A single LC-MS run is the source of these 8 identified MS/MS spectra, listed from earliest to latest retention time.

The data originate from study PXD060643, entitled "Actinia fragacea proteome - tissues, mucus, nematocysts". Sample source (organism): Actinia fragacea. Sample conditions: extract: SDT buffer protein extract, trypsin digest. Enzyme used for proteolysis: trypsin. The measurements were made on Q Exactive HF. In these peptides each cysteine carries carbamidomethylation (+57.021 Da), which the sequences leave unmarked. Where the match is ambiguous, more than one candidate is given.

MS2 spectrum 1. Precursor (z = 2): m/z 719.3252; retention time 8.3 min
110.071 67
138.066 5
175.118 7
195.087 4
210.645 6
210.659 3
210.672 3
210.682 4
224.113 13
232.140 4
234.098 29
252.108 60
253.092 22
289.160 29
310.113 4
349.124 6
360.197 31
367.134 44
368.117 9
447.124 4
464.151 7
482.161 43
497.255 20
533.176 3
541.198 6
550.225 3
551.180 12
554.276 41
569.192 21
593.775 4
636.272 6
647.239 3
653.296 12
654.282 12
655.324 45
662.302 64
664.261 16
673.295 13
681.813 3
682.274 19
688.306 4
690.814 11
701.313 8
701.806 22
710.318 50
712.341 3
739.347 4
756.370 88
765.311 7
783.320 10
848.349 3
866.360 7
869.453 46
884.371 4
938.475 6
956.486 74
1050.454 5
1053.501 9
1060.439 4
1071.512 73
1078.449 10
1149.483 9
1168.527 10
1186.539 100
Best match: GGHDDSLTTGHAGGR, confident
Formula: C56H88N22O23; Intensity explained: 93%; Measured neutral mass: 1436.636 Da; Order not shown by the fragments: none
Peak assignments:
110.071 67 immonium H
138.066 5 unassigned
175.118 7 y1+
195.087 4 GH internal
210.645 6 unassigned
210.659 3 unassigned
210.672 3 unassigned
210.682 4 unassigned
224.113 13 a3+
232.140 4 y2+
234.098 29 b3-H2O+
252.108 60 b3+
253.092 22 HD internal
289.160 29 y3+
310.113 4 GHD internal
349.124 6 b4-H2O+
360.197 31 y4+
367.134 44 b4+
368.117 9 HDD internal
447.124 4 unassigned
464.151 7 b5-H2O+
482.161 43 b5+
497.255 20 y5+
533.176 3 unassigned
541.198 6 a6+
550.225 3 unassigned
551.180 12 b6-H2O+
554.276 41 y6+
569.192 21 b6+
593.775 4 y12++
636.272 6 unassigned
647.239 3 unassigned
653.296 12 y13-H2O++
654.282 12 a7+
655.324 45 y7+
662.302 64 y13++
664.261 16 b7-H2O+
673.295 13 unassigned
681.813 3 y14-H2O++
682.274 19 b7+
688.306 4 unassigned
690.814 11 y14++
701.313 8 unassigned
701.806 22 unassigned
710.318 50 precursor-H2O++
712.341 3 unassigned
739.347 4 y8-NH3+
756.370 88 y8+
765.311 7 b8-H2O+
783.320 10 b8+
848.349 3 unassigned
866.360 7 b9-H2O+
869.453 46 y9+
884.371 4 b9+
938.475 6 y10-H2O+
956.486 74 y10+
1050.454 5 a11+
1053.501 9 y11-H2O+
1060.439 4 b11-H2O+
1071.512 73 y11+
1078.449 10 b11+
1149.483 9 b12+
1168.527 10 y12-H2O+
1186.539 100 y12+

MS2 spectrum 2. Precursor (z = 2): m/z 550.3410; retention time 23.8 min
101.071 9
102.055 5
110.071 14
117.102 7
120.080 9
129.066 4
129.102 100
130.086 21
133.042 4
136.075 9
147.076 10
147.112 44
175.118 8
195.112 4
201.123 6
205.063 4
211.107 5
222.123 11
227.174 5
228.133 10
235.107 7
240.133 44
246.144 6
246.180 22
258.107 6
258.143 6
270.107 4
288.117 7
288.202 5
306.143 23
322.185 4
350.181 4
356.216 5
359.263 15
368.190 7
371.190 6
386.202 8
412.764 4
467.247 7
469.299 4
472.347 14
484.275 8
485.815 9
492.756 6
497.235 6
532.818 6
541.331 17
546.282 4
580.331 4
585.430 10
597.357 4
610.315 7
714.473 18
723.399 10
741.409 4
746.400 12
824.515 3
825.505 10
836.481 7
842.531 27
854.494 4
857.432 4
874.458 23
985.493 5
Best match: EKQEILLVK, confident
Formula: C50H90N12O15; Intensity explained: 66%; Measured neutral mass: 1098.667 Da; Order not shown by the fragments: none
Peak assignments:
101.071 9 immonium Q
102.055 5 a1+
110.071 14 unassigned
117.102 7 unassigned
120.080 9 unassigned
129.066 4 unassigned
129.102 100 y1-H2O+
130.086 21 y1-NH3+
133.042 4 unassigned
136.075 9 unassigned
147.076 10 unassigned
147.112 44 y1+
175.118 8 unassigned
195.112 4 unassigned
201.123 6 unassigned
205.063 4 unassigned
211.107 5 unassigned
222.123 11 unassigned
227.174 5 IL internal
228.133 10 unassigned
235.107 7 unassigned
240.133 44 b2-H2O+
246.144 6 unassigned
246.180 22 y2+
258.107 6 QE internal
258.143 6 b2+
270.107 4 unassigned
288.117 7 unassigned
288.202 5 unassigned
306.143 23 unassigned
322.185 4 unassigned
350.181 4 unassigned
356.216 5 EIL internal
359.263 15 y3+
368.190 7 b3-H2O+
371.190 6 QEI internal
386.202 8 b3+
412.764 4 y7-H2O++
467.247 7 unassigned
469.299 4 EILL internal
472.347 14 y4+
484.275 8 QEIL internal
485.815 9 y8++
492.756 6 unassigned
497.235 6 b4-H2O+
532.818 6 unassigned
541.331 17 precursor-H2O++
546.282 4 unassigned
580.331 4 unassigned
585.430 10 y5+
597.357 4 unassigned
610.315 7 b5-H2O+
714.473 18 y6+
723.399 10 b6-H2O+
741.409 4 b6+
746.400 12 unassigned
824.515 3 y7-H2O+
825.505 10 y7-NH3+
836.481 7 b7-H2O+
842.531 27 y7+
854.494 4 b7+
857.432 4 unassigned
874.458 23 unassigned
985.493 5 unassigned

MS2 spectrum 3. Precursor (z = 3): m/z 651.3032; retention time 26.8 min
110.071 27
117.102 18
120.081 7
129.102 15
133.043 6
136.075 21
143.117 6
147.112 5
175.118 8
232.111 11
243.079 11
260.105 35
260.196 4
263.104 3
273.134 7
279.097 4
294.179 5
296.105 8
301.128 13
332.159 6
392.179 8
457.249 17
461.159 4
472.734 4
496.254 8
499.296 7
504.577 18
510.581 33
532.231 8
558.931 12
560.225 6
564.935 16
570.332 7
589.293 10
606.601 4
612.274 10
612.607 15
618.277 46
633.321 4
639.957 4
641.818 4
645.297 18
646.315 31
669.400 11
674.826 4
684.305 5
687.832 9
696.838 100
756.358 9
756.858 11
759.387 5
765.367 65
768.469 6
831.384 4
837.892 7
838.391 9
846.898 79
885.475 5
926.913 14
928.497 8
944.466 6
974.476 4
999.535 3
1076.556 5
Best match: VCYHTNWSQYRPGAGR, confident
Formula: C85H122N28O24S; Intensity explained: 72%; Measured neutral mass: 1950.888 Da; Order not shown by the fragments: S8-R11, P12-G15
Peak assignments:
110.071 27 immonium H
117.102 18 unassigned
120.081 7 unassigned
129.102 15 unassigned
133.043 6 immonium C(cam)
136.075 21 immonium Y
143.117 6 unassigned
147.112 5 unassigned
175.118 8 y1+
232.111 11 a2+
243.079 11 unassigned
260.105 35 b2+
260.196 4 unassigned
263.104 3 unassigned
273.134 7 YH-CO internal
279.097 4 unassigned
294.179 5 unassigned
296.105 8 unassigned
301.128 13 YH internal
332.159 6 unassigned
392.179 8 unassigned
457.249 17 y5+
461.159 4 CYH internal
472.734 4 unassigned
496.254 8 y9++
499.296 7 unassigned
504.577 18 unassigned
510.581 33 y13+++
532.231 8 a4+
558.931 12 unassigned
560.225 6 b4+
564.935 16 y14+++
570.332 7 unassigned
589.293 10 y10++
606.601 4 unassigned
612.274 10 unassigned
612.607 15 unassigned
618.277 46 y15+++
633.321 4 unassigned
639.957 4 unassigned
641.818 4 unassigned
645.297 18 precursor-H2O+++
646.315 31 y11++
669.400 11 unassigned
674.826 4 unassigned
684.305 5 unassigned
687.832 9 y12-H2O++
696.838 100 y12++
756.358 9 y13-H2O++
756.858 11 y13-NH3++
759.387 5 y7-NH3+
765.367 65 y13++
768.469 6 unassigned
831.384 4 unassigned
837.892 7 y14-H2O++
838.391 9 y14-NH3++
846.898 79 y14++
885.475 5 unassigned
926.913 14 y15++
928.497 8 unassigned
944.466 6 unassigned
974.476 4 y9-NH3+
999.535 3 unassigned
1076.556 5 unassigned

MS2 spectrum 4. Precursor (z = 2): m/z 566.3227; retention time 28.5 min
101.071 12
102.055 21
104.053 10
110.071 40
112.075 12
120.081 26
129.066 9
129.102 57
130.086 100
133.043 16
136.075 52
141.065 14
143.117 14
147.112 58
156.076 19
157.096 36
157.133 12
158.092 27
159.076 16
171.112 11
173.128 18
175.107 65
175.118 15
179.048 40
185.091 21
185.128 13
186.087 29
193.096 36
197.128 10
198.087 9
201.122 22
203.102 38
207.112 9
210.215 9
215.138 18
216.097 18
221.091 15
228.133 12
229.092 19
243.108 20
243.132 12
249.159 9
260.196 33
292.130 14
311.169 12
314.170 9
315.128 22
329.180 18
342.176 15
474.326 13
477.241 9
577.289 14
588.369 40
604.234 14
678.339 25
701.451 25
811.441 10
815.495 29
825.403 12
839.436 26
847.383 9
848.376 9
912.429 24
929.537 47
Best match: TTNNINTIIK, confident
Formula: C48H86N14O17; Intensity explained: 39%; Measured neutral mass: 1130.631 Da; Order not shown by the fragments: T7-I8
Peak assignments:
101.071 12 unassigned
102.055 21 unassigned
104.053 10 unassigned
110.071 40 unassigned
112.075 12 unassigned
120.081 26 unassigned
129.066 9 unassigned
129.102 57 y1-H2O+
130.086 100 y1-NH3+
133.043 16 unassigned
136.075 52 unassigned
141.065 14 unassigned
143.117 14 unassigned
147.112 58 y1+
156.076 19 unassigned
157.096 36 unassigned
157.133 12 unassigned
158.092 27 unassigned
159.076 16 unassigned
171.112 11 unassigned
173.128 18 unassigned
175.107 65 a2+
175.118 15 unassigned
179.048 40 unassigned
185.091 21 b2-H2O+
185.128 13 unassigned
186.087 29 unassigned
193.096 36 unassigned
197.128 10 unassigned
198.087 9 unassigned
201.122 22 unassigned
203.102 38 b2+
207.112 9 unassigned
210.215 9 unassigned
215.138 18 unassigned
216.097 18 unassigned
221.091 15 unassigned
228.133 12 unassigned
229.092 19 unassigned
243.108 20 unassigned
243.132 12 unassigned
249.159 9 unassigned
260.196 33 y2+
292.130 14 unassigned
311.169 12 INT-H2O internal
314.170 9 unassigned
315.128 22 unassigned
329.180 18 INT internal
342.176 15 NNI internal
474.326 13 y4+
477.241 9 unassigned
577.289 14 unassigned
588.369 40 y5+
604.234 14 unassigned
678.339 25 unassigned
701.451 25 y6+
811.441 10 unassigned
815.495 29 y7+
825.403 12 unassigned
839.436 26 unassigned
847.383 9 unassigned
848.376 9 unassigned
912.429 24 unassigned
929.537 47 y8+

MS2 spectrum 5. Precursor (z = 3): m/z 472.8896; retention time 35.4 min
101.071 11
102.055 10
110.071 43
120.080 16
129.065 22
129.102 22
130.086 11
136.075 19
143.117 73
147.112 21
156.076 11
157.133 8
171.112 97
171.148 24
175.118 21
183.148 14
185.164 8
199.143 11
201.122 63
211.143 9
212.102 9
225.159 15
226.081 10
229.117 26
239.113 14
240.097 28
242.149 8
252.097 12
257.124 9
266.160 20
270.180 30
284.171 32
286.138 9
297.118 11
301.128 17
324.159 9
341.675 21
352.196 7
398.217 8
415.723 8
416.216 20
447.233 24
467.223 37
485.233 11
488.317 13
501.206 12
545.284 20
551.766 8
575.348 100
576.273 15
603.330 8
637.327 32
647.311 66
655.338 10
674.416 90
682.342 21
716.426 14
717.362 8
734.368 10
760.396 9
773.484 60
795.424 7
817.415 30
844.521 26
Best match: ENACFLHCLPR, fairly confident
Formula: C60H93N19O17S2; Intensity explained: 13%; Measured neutral mass: 1415.647 Da; Order not shown by the fragments: E1-A3, C4-F5, C8-P10
Peak assignments:
101.071 11 unassigned
102.055 10 a1+
110.071 43 immonium H
120.080 16 immonium F
129.065 22 unassigned
129.102 22 unassigned
130.086 11 unassigned
136.075 19 unassigned
143.117 73 unassigned
147.112 21 unassigned
156.076 11 unassigned
157.133 8 unassigned
171.112 97 unassigned
171.148 24 unassigned
175.118 21 y1+
183.148 14 unassigned
185.164 8 unassigned
199.143 11 unassigned
201.122 63 unassigned
211.143 9 unassigned
212.102 9 unassigned
225.159 15 unassigned
226.081 10 b2-H2O+
229.117 26 unassigned
239.113 14 unassigned
240.097 28 unassigned
242.149 8 unassigned
252.097 12 unassigned
257.124 9 unassigned
266.160 20 unassigned
270.180 30 unassigned
284.171 32 unassigned
286.138 9 unassigned
297.118 11 b3-H2O+
301.128 17 unassigned
324.159 9 unassigned
341.675 21 y5++
352.196 7 unassigned
398.217 8 y6++
415.723 8 unassigned
416.216 20 unassigned
447.233 24 unassigned
467.223 37 unassigned
485.233 11 unassigned
488.317 13 unassigned
501.206 12 unassigned
545.284 20 y4+
551.766 8 y8++
575.348 100 unassigned
576.273 15 unassigned
603.330 8 unassigned
637.327 32 unassigned
647.311 66 unassigned
655.338 10 unassigned
674.416 90 unassigned
682.342 21 y5+
716.426 14 unassigned
717.362 8 unassigned
734.368 10 unassigned
760.396 9 unassigned
773.484 60 unassigned
795.424 7 y6+
817.415 30 unassigned
844.521 26 unassigned

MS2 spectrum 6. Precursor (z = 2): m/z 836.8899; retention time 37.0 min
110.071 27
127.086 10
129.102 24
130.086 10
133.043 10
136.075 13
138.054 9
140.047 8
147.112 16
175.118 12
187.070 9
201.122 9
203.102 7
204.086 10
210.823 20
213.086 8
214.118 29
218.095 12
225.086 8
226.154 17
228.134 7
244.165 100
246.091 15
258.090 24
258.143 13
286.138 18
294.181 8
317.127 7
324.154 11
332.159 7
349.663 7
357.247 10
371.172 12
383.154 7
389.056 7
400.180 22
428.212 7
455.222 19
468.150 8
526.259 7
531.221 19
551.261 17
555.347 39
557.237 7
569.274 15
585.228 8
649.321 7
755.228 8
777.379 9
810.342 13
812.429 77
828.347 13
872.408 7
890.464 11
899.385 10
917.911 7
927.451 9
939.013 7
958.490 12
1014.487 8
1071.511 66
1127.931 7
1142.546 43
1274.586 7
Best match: ADVNMAGSDPCPTIPK, confident
Formula: C69H113N19O25S2; Intensity explained: 65%; Measured neutral mass: 1671.765 Da; Order not shown by the fragments: A1-D2, P10-C11, P12-T13
Peak assignments:
110.071 27 unassigned
127.086 10 unassigned
129.102 24 y1-H2O+
130.086 10 y1-NH3+
133.043 10 immonium C(cam)
136.075 13 unassigned
138.054 9 unassigned
140.047 8 unassigned
147.112 16 y1+
175.118 12 unassigned
187.070 9 b2+
201.122 9 unassigned
203.102 7 unassigned
204.086 10 unassigned
210.823 20 unassigned
213.086 8 DP internal
214.118 29 VN internal
218.095 12 NM-CO internal
225.086 8 unassigned
226.154 17 y2-H2O+
228.134 7 unassigned
244.165 100 y2+
246.091 15 NM internal
258.090 24 PC internal
258.143 13 a3+
286.138 18 b3+
294.181 8 unassigned
317.127 7 NMA internal
324.154 11 unassigned
332.159 7 unassigned
349.663 7 unassigned
357.247 10 y3+
371.172 12 unassigned
383.154 7 b4-NH3+
389.056 7 unassigned
400.180 22 b4+
428.212 7 unassigned
455.222 19 y8-H2O++
468.150 8 unassigned
526.259 7 unassigned
531.221 19 b5+
551.261 17 unassigned
555.347 39 y5+
557.237 7 unassigned
569.274 15 PCPTI internal
585.228 8 b6-NH3+
649.321 7 unassigned
755.228 8 unassigned
777.379 9 unassigned
810.342 13 unassigned
812.429 77 y7+
828.347 13 unassigned
872.408 7 unassigned
890.464 11 unassigned
899.385 10 unassigned
917.911 7 unassigned
927.451 9 y8+
939.013 7 unassigned
958.490 12 unassigned
1014.487 8 y9+
1071.511 66 y10+
1127.931 7 unassigned
1142.546 43 y11+
1274.586 7 unassigned

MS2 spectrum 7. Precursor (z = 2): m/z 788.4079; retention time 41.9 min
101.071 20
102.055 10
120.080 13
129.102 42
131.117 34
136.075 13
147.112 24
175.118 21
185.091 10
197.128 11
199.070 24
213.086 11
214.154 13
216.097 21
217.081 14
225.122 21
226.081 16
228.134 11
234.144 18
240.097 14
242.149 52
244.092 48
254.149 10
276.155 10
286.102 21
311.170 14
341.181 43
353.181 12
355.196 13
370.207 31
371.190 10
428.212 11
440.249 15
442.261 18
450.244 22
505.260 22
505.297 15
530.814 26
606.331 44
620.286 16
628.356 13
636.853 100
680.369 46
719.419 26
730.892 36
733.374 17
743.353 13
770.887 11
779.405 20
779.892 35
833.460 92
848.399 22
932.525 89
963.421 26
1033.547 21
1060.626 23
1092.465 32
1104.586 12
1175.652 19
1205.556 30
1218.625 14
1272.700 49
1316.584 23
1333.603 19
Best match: DTSPDKVNLGVGAFR, confident
Formula: C68H110N20O23; Intensity explained: 52%; Measured neutral mass: 1574.801 Da; Order not shown by the fragments: G10-V11, G12-F14
Peak assignments:
101.071 20 unassigned
102.055 10 unassigned
120.080 13 immonium F
129.102 42 unassigned
131.117 34 unassigned
136.075 13 unassigned
147.112 24 unassigned
175.118 21 y1+
185.091 10 SP internal
197.128 11 unassigned
199.070 24 b2-H2O+
213.086 11 PD internal
214.154 13 unassigned
216.097 21 unassigned
217.081 14 b2+
225.122 21 unassigned
226.081 16 unassigned
228.134 11 NL internal
234.144 18 unassigned
240.097 14 unassigned
242.149 52 unassigned
244.092 48 unassigned
254.149 10 unassigned
276.155 10 unassigned
286.102 21 b3-H2O+
311.170 14 unassigned
341.181 43 PDK internal
353.181 12 unassigned
355.196 13 unassigned
370.207 31 unassigned
371.190 10 unassigned
428.212 11 SPDK internal
440.249 15 PDKV internal
442.261 18 unassigned
450.244 22 y4+
505.260 22 unassigned
505.297 15 unassigned
530.814 26 y10++
606.331 44 y6+
620.286 16 unassigned
628.356 13 unassigned
636.853 100 y12++
680.369 46 y13++
719.419 26 y7+
730.892 36 y14++
733.374 17 unassigned
743.353 13 b7+
770.887 11 unassigned
779.405 20 precursor-H2O++
779.892 35 precursor-NH3++
833.460 92 y8+
848.399 22 unassigned
932.525 89 y9+
963.421 26 unassigned
1033.547 21 unassigned
1060.626 23 y10+
1092.465 32 unassigned
1104.586 12 unassigned
1175.652 19 y11+
1205.556 30 unassigned
1218.625 14 unassigned
1272.700 49 y12+
1316.584 23 unassigned
1333.603 19 unassigned

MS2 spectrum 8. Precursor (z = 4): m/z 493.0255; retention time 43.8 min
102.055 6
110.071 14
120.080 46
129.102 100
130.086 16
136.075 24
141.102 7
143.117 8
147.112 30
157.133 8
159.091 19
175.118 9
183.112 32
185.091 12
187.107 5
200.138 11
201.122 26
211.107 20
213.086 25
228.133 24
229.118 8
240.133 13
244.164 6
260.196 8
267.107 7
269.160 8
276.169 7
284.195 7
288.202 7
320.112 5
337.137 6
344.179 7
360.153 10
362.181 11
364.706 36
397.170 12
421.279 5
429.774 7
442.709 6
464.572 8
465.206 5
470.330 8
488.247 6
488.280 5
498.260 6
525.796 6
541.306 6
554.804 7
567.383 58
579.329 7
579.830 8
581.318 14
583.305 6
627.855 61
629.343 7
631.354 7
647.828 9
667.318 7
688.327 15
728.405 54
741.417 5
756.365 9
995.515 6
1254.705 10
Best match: LNPDFKPPSDYKPPLIK, confident
Formula: C94H145N21O25; Intensity explained: 53%; Measured neutral mass: 1968.073 Da; Order not shown by the fragments: L1-N2, P3-K6, P8-D10, Y11-K12, P14-L15
Peak assignments:
102.055 6 unassigned
110.071 14 unassigned
120.080 46 immonium F
129.102 100 y1-H2O+
130.086 16 y1-NH3+
136.075 24 immonium Y
141.102 7 unassigned
143.117 8 unassigned
147.112 30 y1+
157.133 8 unassigned
159.091 19 unassigned
175.118 9 unassigned
183.112 32 unassigned
185.091 12 unassigned
187.107 5 unassigned
200.138 11 a2+
201.122 26 unassigned
211.107 20 b2-NH3+
213.086 25 unassigned
228.133 24 b2+
229.118 8 unassigned
240.133 13 unassigned
244.164 6 unassigned
260.196 8 y2+
267.107 7 unassigned
269.160 8 unassigned
276.169 7 unassigned
284.195 7 y5++
288.202 7 unassigned
320.112 5 unassigned
337.137 6 unassigned
344.179 7 unassigned
360.153 10 PDF internal
362.181 11 unassigned
364.706 36 unassigned
397.170 12 PPSD internal
421.279 5 PPLI internal
429.774 7 y7++
442.709 6 unassigned
464.572 8 unassigned
465.206 5 unassigned
470.330 8 y4+
488.247 6 PDFK internal
488.280 5 unassigned
498.260 6 unassigned
525.796 6 unassigned
541.306 6 unassigned
554.804 7 unassigned
567.383 58 y5+
579.329 7 y10++
579.830 8 y10++ iso1
581.318 14 y15+++
583.305 6 unassigned
627.855 61 y11++
629.343 7 unassigned
631.354 7 unassigned
647.828 9 unassigned
667.318 7 unassigned
688.327 15 PPSDYK internal
728.405 54 unassigned
741.417 5 unassigned
756.365 9 unassigned
995.515 6 unassigned
1254.705 10 y11+